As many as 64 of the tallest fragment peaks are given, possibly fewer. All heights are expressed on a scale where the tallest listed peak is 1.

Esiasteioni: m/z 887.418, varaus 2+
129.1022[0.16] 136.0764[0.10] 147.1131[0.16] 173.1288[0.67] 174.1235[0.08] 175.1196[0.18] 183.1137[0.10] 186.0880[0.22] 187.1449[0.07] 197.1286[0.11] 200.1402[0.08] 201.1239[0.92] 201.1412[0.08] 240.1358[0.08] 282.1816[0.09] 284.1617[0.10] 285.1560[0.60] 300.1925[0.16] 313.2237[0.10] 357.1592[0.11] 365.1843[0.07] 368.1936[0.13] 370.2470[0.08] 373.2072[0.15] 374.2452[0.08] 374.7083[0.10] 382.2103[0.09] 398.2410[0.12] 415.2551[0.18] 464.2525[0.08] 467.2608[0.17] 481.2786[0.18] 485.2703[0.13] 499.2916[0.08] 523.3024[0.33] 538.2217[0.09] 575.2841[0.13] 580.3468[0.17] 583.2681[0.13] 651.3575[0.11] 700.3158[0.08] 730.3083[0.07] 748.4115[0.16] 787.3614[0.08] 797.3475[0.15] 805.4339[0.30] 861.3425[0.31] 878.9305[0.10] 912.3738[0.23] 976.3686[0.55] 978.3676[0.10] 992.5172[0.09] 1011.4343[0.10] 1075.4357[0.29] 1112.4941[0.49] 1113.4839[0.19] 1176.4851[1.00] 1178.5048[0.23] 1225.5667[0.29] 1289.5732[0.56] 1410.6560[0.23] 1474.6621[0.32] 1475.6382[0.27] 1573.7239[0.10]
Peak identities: 175.12 is y1 | 583.27 is y5 | 730.31 is y6 | 861.34 is y7 | 976.37 is y8 | 1075.44 is y9 | 538.22 is y9^2+ | 1176.49 is y10 | 1289.57 is y11 | 1474.66 is y13 | 1573.72 is y14 | 787.36 is y14^2+ | 201.12 is b2 | 300.19 is b3 | 485.27 is b5 | 797.35 is y7-64 | 912.37 is y8-64 | 1011.43 is y9-64 | 1112.49 is y10-64 | 1225.57 is y11-64 | 700.32 is y12-18^2+ | 1410.66 is y13-64 | 183.11 is b2-18 | 282.18 is b3-18 | 467.26 is b5-18 | 580.35 is b6-18 | 173.13 is a2 | 186.09 is internal GQ | 285.16 is internal VGQ | 398.24 is internal VGQI | 136.08 is immonium Y
Top candidate: TVVGQITVDMM(+15.99)YGGMR (90%) / TVVGQITVDM(+15.99)MYGGMR (5%)
PTMs: oxidation on M11
Explained intensity: 67%
Bond coverage: 10 of 15
Order not fixed by the main ion series: T1-V2, G4-Q5, Y12-M15

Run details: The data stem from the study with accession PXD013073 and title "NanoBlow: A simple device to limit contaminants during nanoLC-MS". Sample from Mus musculus. Sample conditions: material: brain tryptic digest; dose: 100 ng peptide injected. Digestion of the proteins employed trypsin. Fragmentation by HCD; spectra measured on Q Exactive.